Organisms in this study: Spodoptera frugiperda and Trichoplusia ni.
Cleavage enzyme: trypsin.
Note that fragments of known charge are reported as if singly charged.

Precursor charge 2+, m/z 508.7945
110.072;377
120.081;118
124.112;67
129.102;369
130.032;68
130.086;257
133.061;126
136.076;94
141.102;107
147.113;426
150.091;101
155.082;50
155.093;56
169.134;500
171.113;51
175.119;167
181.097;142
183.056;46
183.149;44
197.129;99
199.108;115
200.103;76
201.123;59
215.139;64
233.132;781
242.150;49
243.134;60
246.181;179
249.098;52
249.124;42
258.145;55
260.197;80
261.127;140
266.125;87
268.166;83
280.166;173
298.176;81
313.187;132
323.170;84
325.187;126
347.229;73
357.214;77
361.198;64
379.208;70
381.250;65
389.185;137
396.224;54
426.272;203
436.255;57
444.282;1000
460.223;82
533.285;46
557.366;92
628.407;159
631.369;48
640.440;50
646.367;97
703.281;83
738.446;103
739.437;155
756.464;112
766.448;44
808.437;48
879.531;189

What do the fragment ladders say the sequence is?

For the precursor at m/z 508.7945 in charge state 2+, the neutral mass is 1015.574 Da.

y series, C-terminal end first, starting from the mass of water plus a proton (19.018):
y1 147.113: +128.095 = K
y2 246.181: +99.068 = V
y3 347.229: +101.048 = T
y4 444.282: +97.053 = P
y5 557.366: +113.084 = L/I
y6 628.407: +71.041 = A
y7 756.464: +128.057 = Q
Remainder from the last y ion to MH+: 260.12 = possibly L/I + M(+15.99), or P + Y (order not shown)

Here is the b series, read from the N-terminus and starting from a proton (1.007):
b2 261.127: +260.120 = possibly L/I + M(+15.99), or P + Y (order not shown)
b3 389.185: +128.058 = Q
b4 460.223: +71.038 = A

These steps get as far as <260.120>QALPTVK, leaving the gaps open. L = Leu or Ile.

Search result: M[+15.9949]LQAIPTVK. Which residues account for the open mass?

The gap of 260.120 is M[+15.9949]L, calculated 260.119.
Calculated mass 1015.574 Da; observed 1015.574 Da.

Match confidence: near certain
Peak identities: 444.282 (y4), 233.132 (a2), 147.113 (y1), 129.102 (y1-H2O), 130.086 (y1-NH3), 426.272 (y4-H2O), 246.181 (y2), 280.166 (int PTV-H2O), 628.407 (y6), 739.437 (y7-NH3), 181.097 (int PT-H2O), 261.127 (b2), 389.185 (b3), 313.187 (int LQA), 325.187 (b3-CH4SO), 199.108 (int PT), 756.464 (y7), 738.446 (y7-H2O), 197.129 (b2-CH4SO), 557.366 (y5), 460.223 (b4), 298.176 (int PTV), 200.103 (int QA), 347.229 (y3), 201.123 (int TV), 396.224 (b4-CH4SO), 171.113 (int PT-CO), 242.150 (int LQ)